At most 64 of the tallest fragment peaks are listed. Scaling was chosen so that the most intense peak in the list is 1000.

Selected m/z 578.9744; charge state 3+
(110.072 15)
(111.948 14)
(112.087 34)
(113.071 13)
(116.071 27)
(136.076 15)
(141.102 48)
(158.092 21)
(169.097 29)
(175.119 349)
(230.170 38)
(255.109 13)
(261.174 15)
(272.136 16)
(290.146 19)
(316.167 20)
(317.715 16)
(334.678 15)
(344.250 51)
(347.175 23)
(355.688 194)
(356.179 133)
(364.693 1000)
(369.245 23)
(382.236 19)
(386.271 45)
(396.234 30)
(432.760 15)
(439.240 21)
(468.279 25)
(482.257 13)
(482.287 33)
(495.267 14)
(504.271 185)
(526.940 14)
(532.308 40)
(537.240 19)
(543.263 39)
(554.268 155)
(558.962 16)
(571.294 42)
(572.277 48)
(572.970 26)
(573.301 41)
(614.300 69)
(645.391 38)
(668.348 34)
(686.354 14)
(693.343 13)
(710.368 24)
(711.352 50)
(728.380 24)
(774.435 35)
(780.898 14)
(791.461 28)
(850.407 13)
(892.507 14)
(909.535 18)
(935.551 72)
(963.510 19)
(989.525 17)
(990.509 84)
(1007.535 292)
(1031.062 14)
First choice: (+229.16)-RYIETDPANRDR
Estimated confidence: 99%
PTMs: a TMT 6/10/11-plex tag on the N-terminus; Calculated monoisotopic mass: 1733.9012 Da; Mass error: +0.1 ppm; Intensity explained: 83%; Cleavages seen: 7 of 11; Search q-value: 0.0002; Order not shown by the fragments: Y2-E4, A8-R10
Marked peaks: 175.12 is y1; 290.15 is y2; 316.17 is y5 2+; 728.38 is y6; 364.69 is y6 2+; 386.27 is b1; 791.46 is b4; 396.23 is b4 2+; 892.51 is b5; 1007.54 is b6; 504.27 is b6 2+; 780.90 is b11 2+; 158.09 is y1-NH3; 272.14 is y2-H2O; 543.26 is y4-NH3; 614.30 is y5-NH3; 710.37 is y6-H2O; 711.35 is y6-NH3; 355.69 is y6-H2O 2+; 356.18 is y6-NH3 2+; 532.31 is b2-NH3; 645.39 is b3-NH3; 774.44 is b4-NH3; 989.53 is b6-H2O; 990.51 is b6-NH3; 495.27 is b6-H2O 2+; 572.97 is parent-H2O 3+; 573.30 is parent-NH3 3+; 141.10 is int. PA-CO; 169.10 is int. PA; 439.24 is int. PANR; 554.27 is int. PANRD; 112.09 is imm R-NH3; 136.08 is imm Y; 230.17 is cleaved tag

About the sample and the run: Source organism: Mus musculus. Recorded for this sample: material: primary lung fibroblasts; tmt channels: control, hypoosmotic, hyperosmotic, low temperature, high temperature (duplicates) mixed in one run. Protease for the digest: trypsin. Acquisition details: instrument Q Exactive, fragmentation HCD.